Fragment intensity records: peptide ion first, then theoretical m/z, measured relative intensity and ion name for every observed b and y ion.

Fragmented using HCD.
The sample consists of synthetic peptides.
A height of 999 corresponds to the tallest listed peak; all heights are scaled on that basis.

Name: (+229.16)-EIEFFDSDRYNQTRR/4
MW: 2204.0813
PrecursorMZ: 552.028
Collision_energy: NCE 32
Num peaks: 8
175.12 166 y1
331.85 333 y7+++
399.20 999 y9+++
472.30 166 b2
535.59 333 y12+++
601.34 666 b3
655.81 166 y10++
748.41 333 b4

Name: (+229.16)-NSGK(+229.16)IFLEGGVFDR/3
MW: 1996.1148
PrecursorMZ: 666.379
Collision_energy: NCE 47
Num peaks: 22
175.12 999 y1
290.15 60 y2
297.16 80 y5++
344.21 250 b1
423.27 260 b4++
431.25 90 b2
437.21 50 y3
479.81 190 b5++
488.27 100 b3
536.28 30 y4
553.34 230 b6++
593.30 50 y5
609.88 60 b7++
650.33 220 y6
674.41 60 b8++
702.92 80 b9++
731.43 50 b10++
779.37 60 y7
845.52 20 b4
892.45 50 y8
1039.52 50 y9
1152.60 30 y10

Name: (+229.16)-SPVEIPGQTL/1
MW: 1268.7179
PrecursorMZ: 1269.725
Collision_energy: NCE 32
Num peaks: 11
317.20 160 b1
513.32 100 b3
515.28 190 y5
628.37 30 y6
642.37 999 b4
755.45 599 b5
852.50 20 b6
909.52 20 b7
953.53 20 y9
1037.58 50 b8
1138.63 20 b9

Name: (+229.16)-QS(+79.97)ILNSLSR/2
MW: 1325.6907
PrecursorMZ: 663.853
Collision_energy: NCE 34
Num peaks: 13
175.12 999 y1
262.15 300 y2
358.23 979 b1
375.24 150 y3
462.27 370 y4
525.23 160 b2
576.31 410 y5
638.31 70 b3
689.39 629 y6
751.40 250 b4
802.48 739 y7
865.44 110 b5
952.47 70 b6

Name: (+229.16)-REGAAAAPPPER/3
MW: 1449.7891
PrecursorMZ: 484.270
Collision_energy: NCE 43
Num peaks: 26
175.12 609 y1
193.64 50 b1++
249.64 230 y4++
258.16 20 b2++
286.67 50 b3++
298.16 170 y5++
304.16 30 y2
322.19 120 b4++
357.71 340 b5++
386.27 30 b1
393.23 549 b6++
401.21 270 y3
428.75 999 b7++
477.27 140 b8++
498.27 719 y4
572.34 30 b3
595.32 539 y5
638.85 20 b11++
643.37 60 b4
666.36 120 y6
714.41 150 b5
737.39 70 y7
785.45 180 b6
808.43 30 y8
856.48 140 b7
936.49 30 y10

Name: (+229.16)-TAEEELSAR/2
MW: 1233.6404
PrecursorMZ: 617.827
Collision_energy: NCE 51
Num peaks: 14
175.12 999 y1
246.16 160 y2
331.22 380 b1
333.19 130 y3
402.26 360 b2
446.27 250 y4
531.30 689 b3
575.31 110 y5
660.34 639 b4
704.36 80 y6
789.38 340 b5
833.40 20 y7
902.47 20 b6
904.44 30 y8

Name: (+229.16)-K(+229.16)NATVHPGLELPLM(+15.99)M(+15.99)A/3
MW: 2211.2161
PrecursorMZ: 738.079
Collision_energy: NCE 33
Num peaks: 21
237.09 280 y2
384.13 280 y3
386.76 10 b3++
437.28 60 b4++
486.82 180 b5++
497.21 20 y4
555.35 639 b6++
587.43 20 b1
594.26 260 y5
603.87 20 b7++
632.38 140 b8++
688.92 220 b9++
707.35 20 y6
753.45 999 b10++
809.99 779 b11++
858.51 100 b12++
873.56 40 b4
915.06 210 b13++
972.62 120 b5
988.57 50 b14++
1109.68 230 b6

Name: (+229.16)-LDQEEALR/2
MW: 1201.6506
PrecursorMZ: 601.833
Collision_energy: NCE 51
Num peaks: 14
175.12 999 y1
288.20 80 y2
343.25 240 b1
359.24 230 y3
458.28 889 b2
488.28 140 y4
586.34 440 b3
617.33 30 y5
715.38 400 b4
745.38 130 y6
844.42 160 b5
860.41 30 y7
915.46 10 b6
1028.55 10 b7

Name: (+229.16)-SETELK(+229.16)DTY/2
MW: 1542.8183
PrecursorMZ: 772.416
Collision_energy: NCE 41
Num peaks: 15
182.08 10 y1
283.13 20 y2
317.20 260 b1
446.24 470 b2
547.29 310 b3
573.84 90 b6++
631.36 330 b7++
676.34 999 b4
681.88 30 b8++
755.41 200 y4
789.42 320 b5
868.50 130 y5
997.54 50 y6
1098.59 60 y7
1227.63 40 y8

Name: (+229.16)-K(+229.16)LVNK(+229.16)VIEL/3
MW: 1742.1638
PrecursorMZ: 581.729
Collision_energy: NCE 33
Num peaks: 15
132.10 42 y1
261.14 21 y2
294.22 167 b1++
350.76 208 b2++
400.29 437 b3++
457.32 999 b4++
587.43 21 b1
635.94 104 b5++
685.48 167 b6++
742.02 146 b7++
806.54 62 b8++
830.55 42 y5
944.60 125 y6
1043.67 42 y7
1156.75 42 y8

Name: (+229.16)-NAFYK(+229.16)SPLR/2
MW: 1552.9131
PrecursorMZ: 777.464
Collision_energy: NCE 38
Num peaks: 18
175.12 999 y1
344.21 689 b1
385.26 270 y3
415.25 500 b2
472.29 290 y4
496.81 100 y6++
541.82 260 b5++
562.32 360 b3
585.34 360 b6++
690.41 270 b8++
725.38 340 b4
829.55 170 y5
992.61 250 y6
1082.64 150 b5
1139.68 270 y7
1169.67 110 b6
1210.71 310 y8
1379.81 300 b8

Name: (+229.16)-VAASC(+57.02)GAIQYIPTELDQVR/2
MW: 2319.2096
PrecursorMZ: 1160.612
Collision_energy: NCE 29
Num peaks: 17
175.12 250 y1
329.24 375 b1
400.28 375 b2
402.25 500 y3
471.31 375 b3
558.34 125 b4
630.36 125 y5
846.43 375 b7
957.50 999 y8
959.52 375 b8
1070.58 125 y9
1087.58 375 b9
1233.65 250 y10
1250.64 375 b10
1361.71 125 y11
1363.72 624 b11
1602.85 125 y14

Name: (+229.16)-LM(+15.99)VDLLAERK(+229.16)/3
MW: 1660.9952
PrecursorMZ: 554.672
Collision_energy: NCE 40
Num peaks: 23
266.69 220 y2++
331.21 20 y3++
343.25 280 b1
366.73 50 y4++
376.28 340 y1
423.27 40 y5++
479.82 999 y6++
490.29 80 b2
532.38 40 y2
537.33 60 y7++
586.86 120 y8++
589.36 20 b3
643.87 40 b9++
660.38 10 y9++
661.42 20 y3
704.39 190 b4
732.46 70 y4
817.47 90 b5
845.54 60 y5
930.55 10 b6
958.62 50 y6
1073.65 70 y7
1172.72 20 y8